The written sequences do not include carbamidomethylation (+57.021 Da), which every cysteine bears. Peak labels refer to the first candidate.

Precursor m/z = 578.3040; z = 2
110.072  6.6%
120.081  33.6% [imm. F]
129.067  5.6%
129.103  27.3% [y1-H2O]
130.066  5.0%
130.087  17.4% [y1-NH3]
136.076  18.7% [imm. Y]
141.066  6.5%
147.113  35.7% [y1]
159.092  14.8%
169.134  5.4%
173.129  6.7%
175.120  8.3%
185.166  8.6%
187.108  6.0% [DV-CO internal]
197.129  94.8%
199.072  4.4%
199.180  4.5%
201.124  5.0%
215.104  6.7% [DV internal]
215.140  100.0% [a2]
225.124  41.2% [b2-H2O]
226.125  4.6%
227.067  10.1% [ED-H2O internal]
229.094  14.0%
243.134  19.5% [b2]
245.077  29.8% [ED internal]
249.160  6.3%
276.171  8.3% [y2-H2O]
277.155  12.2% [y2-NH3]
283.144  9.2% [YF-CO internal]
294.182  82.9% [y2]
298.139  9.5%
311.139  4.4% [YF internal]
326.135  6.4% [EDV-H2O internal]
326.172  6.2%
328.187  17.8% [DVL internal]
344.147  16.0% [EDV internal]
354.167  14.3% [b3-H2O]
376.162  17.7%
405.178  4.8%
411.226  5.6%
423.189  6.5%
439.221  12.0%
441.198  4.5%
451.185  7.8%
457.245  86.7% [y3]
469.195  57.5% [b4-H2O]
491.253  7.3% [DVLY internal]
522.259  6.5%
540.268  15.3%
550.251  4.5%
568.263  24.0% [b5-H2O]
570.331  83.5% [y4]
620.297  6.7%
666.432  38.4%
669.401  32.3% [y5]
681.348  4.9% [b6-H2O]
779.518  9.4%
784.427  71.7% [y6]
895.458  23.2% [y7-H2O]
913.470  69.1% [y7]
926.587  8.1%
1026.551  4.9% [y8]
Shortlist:
* ELEDVLYFK [0.99]
Modified residues: none
Molecular formula: C55H82N10O17
Precursor error: +6.5 ppm
Cleavages seen: 8 of 8
From protein: Galactosylceramide sulfotransferase (GAL3ST1, Q99999)
Species: Homo sapiens
Neutral mass: 1154.593 Da

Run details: In terms of species, the sample is from Homo sapiens. The technique used to fragment the peptides was HCD.